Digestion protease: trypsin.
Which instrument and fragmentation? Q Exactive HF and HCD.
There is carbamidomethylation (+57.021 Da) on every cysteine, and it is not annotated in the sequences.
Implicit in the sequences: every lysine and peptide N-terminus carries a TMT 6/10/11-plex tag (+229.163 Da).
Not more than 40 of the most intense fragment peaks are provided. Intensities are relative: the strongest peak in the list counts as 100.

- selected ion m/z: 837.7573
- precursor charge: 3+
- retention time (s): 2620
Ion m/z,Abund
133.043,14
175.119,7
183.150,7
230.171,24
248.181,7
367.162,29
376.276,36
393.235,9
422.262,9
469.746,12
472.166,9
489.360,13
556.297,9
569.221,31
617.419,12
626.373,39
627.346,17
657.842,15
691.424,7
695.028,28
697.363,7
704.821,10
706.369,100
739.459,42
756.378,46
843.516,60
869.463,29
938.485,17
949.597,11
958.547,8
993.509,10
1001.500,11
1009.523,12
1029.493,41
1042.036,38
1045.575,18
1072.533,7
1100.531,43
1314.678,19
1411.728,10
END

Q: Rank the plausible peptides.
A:
1. YYAELCAPPGN(deam)SDPEQLK	95%

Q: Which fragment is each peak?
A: 376.276 [y1]; 489.360 [y2]; 617.419 [y3]; 843.516 [y5]; 422.262 [y5^2+]; 958.547 [y6]; 1045.575 [y7]; 1314.678 [y10]; 657.842 [y10^2+]; 1411.728 [y11]; 706.369 [y11^2+]; 393.235 [b1]; 556.297 [b2]; 756.378 [b4]; 869.463 [b5]; 1029.493 [b6]; 1100.531 [b7]; 697.363 [y11-H2O^2+]; 1001.500 [a6]; 1072.533 [a7]; 367.162 [int PPGN(deam)]; 472.166 [int PGN(deam)SD]; 569.221 [int PPGN(deam)SD]; 133.043 [immonium C(cam)]; 230.171 [whole tag]

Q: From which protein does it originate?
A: Phosphoglucomutase 2 (Pgm2, F7FLB2), residues 599 to 616.

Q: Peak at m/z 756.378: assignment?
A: The peak at m/z 756.378 is the ion b4, which here means the first 4 residues (YYAE), charge 1+.

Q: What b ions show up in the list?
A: b1, b2, b4, b5, b6 and b7.